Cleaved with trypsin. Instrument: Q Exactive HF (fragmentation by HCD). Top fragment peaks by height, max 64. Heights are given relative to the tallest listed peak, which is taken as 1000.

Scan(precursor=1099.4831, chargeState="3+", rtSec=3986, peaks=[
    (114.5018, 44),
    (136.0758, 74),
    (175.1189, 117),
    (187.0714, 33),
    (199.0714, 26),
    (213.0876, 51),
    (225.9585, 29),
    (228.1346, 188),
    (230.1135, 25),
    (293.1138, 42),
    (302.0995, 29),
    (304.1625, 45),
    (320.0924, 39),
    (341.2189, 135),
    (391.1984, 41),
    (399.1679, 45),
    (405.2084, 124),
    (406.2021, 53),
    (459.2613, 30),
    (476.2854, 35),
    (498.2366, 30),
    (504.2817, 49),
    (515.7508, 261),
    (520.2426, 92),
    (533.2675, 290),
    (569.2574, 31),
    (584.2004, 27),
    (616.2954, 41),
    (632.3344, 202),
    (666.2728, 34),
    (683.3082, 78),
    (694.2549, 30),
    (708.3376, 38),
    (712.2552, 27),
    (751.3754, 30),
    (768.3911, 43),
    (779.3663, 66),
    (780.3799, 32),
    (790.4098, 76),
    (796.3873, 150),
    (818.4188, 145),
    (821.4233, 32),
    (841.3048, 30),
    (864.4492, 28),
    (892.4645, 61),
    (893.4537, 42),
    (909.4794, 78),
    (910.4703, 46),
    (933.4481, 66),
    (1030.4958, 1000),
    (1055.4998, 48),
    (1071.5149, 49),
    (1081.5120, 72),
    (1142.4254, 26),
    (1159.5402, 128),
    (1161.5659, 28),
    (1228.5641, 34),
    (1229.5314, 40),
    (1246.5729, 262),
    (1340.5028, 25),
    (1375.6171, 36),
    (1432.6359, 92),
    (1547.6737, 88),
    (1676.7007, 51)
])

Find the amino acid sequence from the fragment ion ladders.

In neutral form, the 3+ precursor at m/z 1099.4831 has a mass of 3295.427 Da.

y series, reading in from the C-terminus, initial value water plus a proton (19.018):
y1 175.1189: +156.1011 = R
y2 304.1625: +129.0436 = E
y3 405.2084: +101.0459 = T
y4 533.2675: +128.0591 = Q
y5 632.3344: +99.0669 = V
y6 818.4188: +186.0844 = W
y7 933.4481: +115.0293 = D
y8 1030.4958: +97.0477 = P
y9 1159.5402: +129.0444 = E
y10 1246.5729: +87.0327 = S
y11 1375.6171: +129.0442 = E
y12 1432.6359: +57.0188 = G
y13 1547.6737: +115.0378 = D
y14 1676.7007: +129.0270 = E
Difference between MH+ and the last y ion: 1619.73 = a gap (residues unknown)

b series, N-terminal residue first, counted from a proton (1.007):
b2 228.1346: +227.1273 = a gap, perhaps A + R, or L/I + N, or Q + V
b3 341.2189: +113.0843 = L/I
b4 504.2817: +163.0628 = Y
b6 796.3873: +292.1056 = a gap, perhaps E + Y
b7 909.4794: +113.0921 = L/I
b9 1081.5120: +172.0326 = a gap, perhaps D + G
b10 1228.5641: +147.0521 = M(+15.99)

b 1228.5641 plus y 1676.7007 differs from the neutral mass plus two protons by 392.18 = a gap (residues unknown)

Reading, N- to C-terminus: [227.1273 Da]LY[292.1056 Da]L[172.0326 Da]M[Oxidation][392.18 Da]EDGESEPDWVQTER (unresolved stretches are given as masses). Read L as L or I.

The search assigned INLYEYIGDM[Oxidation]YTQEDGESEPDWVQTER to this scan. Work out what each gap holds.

IN weighs 227.127, for the gap of 227.1273.
EY weighs 292.106, for the gap of 292.1056.
GD weighs 172.048, for the gap of 172.0326.
YTQ weighs 392.170, for the gap of 392.18.
Calculated mass 3295.414 Da; observed 3295.427 Da.

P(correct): 99%
Fragment matches: {"175.1189": "y1", "304.1625": "y2", "405.2084": "y3", "533.2675": "y4", "632.3344": "y5", "818.4188": "y6", "933.4481": "y7", "1030.4958": "y8", "515.7508": "y8^2+", "1159.5402": "y9", "1246.5729": "y10", "1375.6171": "y11", "1432.6359": "y12", "1547.6737": "y13", "1676.7007": "y14", "228.1346": "b2", "341.2189": "b3", "504.2817": "b4", "796.3873": "b6", "909.4794": "b7", "1081.5120": "b9", "1228.5641": "b10", "1229.5314": "y10-17", "616.2954": "b5-17", "779.3663": "b6-17", "476.2854": "a4", "768.3911": "a6", "187.0714": "int(GE)", "213.0876": "int(PD)", "230.1135": "int(TQ)", "293.1138": "int(YE)", "302.0995": "int(EDG)", "320.0924": "int(GDM[Oxidation])", "391.1984": "int(NLY)", "399.1679": "int(PDW)", "498.2366": "int(PDWV)", "520.2426": "int(NLYE)", "569.2574": "int(LYEY)", "136.0758": "immonium Y"}